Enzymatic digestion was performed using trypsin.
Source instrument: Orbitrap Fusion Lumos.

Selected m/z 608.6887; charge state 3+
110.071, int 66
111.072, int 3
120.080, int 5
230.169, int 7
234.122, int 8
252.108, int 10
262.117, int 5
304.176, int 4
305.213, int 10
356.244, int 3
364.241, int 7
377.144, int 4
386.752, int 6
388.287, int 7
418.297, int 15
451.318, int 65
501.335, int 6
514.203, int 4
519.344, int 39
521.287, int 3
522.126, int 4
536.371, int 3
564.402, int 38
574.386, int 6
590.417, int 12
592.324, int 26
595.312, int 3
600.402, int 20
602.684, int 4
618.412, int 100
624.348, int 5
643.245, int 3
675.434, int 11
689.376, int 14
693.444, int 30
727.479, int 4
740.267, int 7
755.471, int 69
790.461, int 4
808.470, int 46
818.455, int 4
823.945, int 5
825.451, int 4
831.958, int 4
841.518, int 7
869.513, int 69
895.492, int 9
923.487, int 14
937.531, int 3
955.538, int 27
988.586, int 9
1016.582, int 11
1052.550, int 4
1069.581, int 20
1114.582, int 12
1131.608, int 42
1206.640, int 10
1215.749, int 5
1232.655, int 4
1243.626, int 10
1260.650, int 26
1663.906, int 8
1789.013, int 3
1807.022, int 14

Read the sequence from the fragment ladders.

The precursor sits at m/z 608.6887 with charge 3+, so the neutral mass is 1823.044 Da.

From a start of water plus a proton (19.018), the y ions read from the C-terminal end:
y1 451.318: +432.300 = K(+304.21)
y2 564.402: +113.084 = L/I
y3 693.444: +129.042 = E
y4 808.470: +115.026 = D
y5 955.538: +147.068 = F
y6 1069.581: +114.043 = N
y7 1206.640: +137.059 = H
Between the last y ion and the whole peptide (MH+): 617.41 = a stretch of undetermined residues

Stepping through the b ions from the N-terminus, beginning from a proton (1.007):
b1 418.297: +417.290 = L/I with the terminal +304.21
b2 519.344: +101.047 = T
b3 618.412: +99.068 = V
b4 755.471: +137.059 = H
b5 869.513: +114.042 = N
b6 1016.582: +147.069 = F
b7 1131.608: +115.026 = D
b8 1260.650: +129.042 = E
Subtracting water and the last b ion from MH+: 545.39 = possibly K(+304.21) + L/I

Sequence matched: [+304.2071]-LTVHNFDELK[+304.2071] (theoretical mass 1823.044 Da). Note that the steps do not separate L from I.

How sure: near certain, 99%
Peaks accounted for: 110.071 [imm(H)] | 120.080 [imm(F)] | 234.122 [int(NF-28)] | 252.108 [int(HN)] | 262.117 [int(NF)] | 305.213 [tag ion] | 377.144 [int(NFD)] | 418.297 [b1] | 451.318 [y1] | 501.335 [b2-18] | 514.203 [int(HNFD)] | 519.344 [b2] | 564.402 [y2] | 590.417 [a3] | 595.312 [y7-17^2] | 600.402 [b3-18] | 602.684 [precursor-18^3] | 618.412 [b3] | 675.434 [y3-18] | 693.444 [y3] | 727.479 [a4] | 755.471 [b4] | 790.461 [y4-18] | 808.470 [y4] | 841.518 [a5] | 869.513 [b5] | 937.531 [y5-18] | 955.538 [y5] | 988.586 [a6] | 1016.582 [b6] | 1052.550 [y6-17] | 1069.581 [y6] | 1114.582 [b7-17] | 1131.608 [b7] | 1206.640 [y7] | 1232.655 [a8] | 1243.626 [b8-17] | 1260.650 [b8]